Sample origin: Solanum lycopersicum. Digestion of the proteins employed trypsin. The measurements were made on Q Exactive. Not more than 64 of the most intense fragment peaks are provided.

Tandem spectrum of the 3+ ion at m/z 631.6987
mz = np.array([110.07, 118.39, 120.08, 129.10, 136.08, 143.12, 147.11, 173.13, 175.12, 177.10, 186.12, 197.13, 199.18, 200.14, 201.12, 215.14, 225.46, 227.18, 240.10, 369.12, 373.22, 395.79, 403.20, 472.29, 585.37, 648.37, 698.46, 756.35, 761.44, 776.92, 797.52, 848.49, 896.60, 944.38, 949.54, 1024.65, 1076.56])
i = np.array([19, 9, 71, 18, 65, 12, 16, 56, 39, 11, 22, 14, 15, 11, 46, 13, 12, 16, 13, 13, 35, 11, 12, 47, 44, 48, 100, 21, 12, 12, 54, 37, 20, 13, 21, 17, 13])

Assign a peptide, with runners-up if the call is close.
{"IDQDVNAIQVVILVPTR": "confident, 99%"}

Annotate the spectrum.
175.12 y1, 373.22 y3, 472.29 y4, 585.37 y5, 698.46 y6, 797.52 y7, 896.60 y8, 1024.65 y9, 756.35 b7, 201.12 a2, 197.13 int(VP), 199.18 int(IL-28), 227.18 int(IL)

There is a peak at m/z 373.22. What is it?
m/z 373.22 represents y3, namely the last 3 residues (PTR), charge 1+.